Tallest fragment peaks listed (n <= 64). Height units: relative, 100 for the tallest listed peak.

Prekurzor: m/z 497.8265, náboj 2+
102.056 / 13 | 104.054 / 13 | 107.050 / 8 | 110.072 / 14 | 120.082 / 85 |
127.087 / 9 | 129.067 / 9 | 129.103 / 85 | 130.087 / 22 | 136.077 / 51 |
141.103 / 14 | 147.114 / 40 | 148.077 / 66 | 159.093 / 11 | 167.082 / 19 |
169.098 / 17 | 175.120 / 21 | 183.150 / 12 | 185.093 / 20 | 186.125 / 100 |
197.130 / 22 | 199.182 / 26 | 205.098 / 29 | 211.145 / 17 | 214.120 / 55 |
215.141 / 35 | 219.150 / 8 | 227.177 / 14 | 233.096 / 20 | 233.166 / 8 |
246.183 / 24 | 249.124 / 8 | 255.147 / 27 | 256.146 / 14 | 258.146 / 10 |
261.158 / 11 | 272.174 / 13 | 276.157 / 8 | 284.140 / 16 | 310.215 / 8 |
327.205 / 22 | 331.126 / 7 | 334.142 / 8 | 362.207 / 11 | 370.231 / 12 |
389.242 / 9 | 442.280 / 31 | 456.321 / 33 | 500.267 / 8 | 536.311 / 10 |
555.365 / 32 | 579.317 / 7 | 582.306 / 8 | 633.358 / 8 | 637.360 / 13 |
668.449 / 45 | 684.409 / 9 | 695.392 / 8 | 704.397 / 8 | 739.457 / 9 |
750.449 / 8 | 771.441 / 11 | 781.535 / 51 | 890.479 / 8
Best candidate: NVILLGLPR (confidence 0.99)
Mods: none | Molecular formula: C46H83N13O11 | Calculated mass: 993.6335 Da | Precursor mass error: +5.0 ppm | Bonds covered: 6 of 8 | Protein match: ATP-dependent RNA helicase MRH4, mitochondrial (MRH4, Q59S59) | Position in protein: 499-507 | Taxon: Candida albicans | Order not fixed by the main ion series: N1-V2, G6-L7
Peaks accounted for: 175.12 is y1, 186.13 is a2, 214.12 is b2, 255.15 is y2-NH3, 272.17 is y2, 327.21 is b3, 442.28 is y4, 555.37 is y5, 668.45 is y6, 781.54 is y7

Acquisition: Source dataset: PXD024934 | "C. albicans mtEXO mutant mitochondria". The sample was obtained from Candida albicans. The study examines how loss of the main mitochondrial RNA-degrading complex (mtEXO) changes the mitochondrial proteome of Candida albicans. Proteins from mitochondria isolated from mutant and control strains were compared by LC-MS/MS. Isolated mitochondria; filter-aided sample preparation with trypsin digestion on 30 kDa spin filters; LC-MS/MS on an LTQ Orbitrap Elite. Experimental condition: material: isolated mitochondria; extract: FASP trypsin digest. The sample was digested using trypsin. Instrument: LTQ Orbitrap Elite; fragmentation: HCD.